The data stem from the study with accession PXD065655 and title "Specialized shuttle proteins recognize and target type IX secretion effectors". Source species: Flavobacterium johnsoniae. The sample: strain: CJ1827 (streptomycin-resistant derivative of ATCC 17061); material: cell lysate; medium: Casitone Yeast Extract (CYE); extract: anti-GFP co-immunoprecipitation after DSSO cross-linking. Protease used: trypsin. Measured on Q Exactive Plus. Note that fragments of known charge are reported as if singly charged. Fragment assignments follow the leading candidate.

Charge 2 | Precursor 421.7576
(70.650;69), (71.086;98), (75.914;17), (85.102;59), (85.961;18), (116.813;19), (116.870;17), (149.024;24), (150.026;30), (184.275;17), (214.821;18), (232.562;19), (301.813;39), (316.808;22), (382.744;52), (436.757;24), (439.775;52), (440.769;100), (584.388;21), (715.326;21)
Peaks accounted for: no assignments
Top hit: unidentified
Measured neutral mass: 841.501 Da